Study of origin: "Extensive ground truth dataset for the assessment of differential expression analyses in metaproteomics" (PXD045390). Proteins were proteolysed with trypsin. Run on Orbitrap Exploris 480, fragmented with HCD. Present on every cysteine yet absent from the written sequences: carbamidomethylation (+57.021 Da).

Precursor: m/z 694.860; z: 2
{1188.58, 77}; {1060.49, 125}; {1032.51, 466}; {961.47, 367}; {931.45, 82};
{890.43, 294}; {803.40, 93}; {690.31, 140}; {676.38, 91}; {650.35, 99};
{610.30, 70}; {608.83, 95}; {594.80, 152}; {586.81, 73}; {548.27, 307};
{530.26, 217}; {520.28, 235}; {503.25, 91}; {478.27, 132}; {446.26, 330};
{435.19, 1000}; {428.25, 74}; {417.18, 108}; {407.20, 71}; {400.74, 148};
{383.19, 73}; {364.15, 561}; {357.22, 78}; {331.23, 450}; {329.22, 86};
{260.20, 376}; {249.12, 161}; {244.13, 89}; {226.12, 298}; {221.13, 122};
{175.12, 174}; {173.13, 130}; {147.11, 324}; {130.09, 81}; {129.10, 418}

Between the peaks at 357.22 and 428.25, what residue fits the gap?
With a residue mass of 71.04, alanine (A) matches the gap of 71.03.

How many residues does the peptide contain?
14 amino acid residues.

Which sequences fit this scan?
ATAIAASLNEGQSR
Certainty: 0.99

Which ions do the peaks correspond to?
175.12 y1, 690.31 y6, 803.40 y7, 890.43 y8, 961.47 y9, 1032.51 y10, 244.13 b3, 357.22 b4, 428.25 b5, 226.12 b3-H2O, 329.22 a4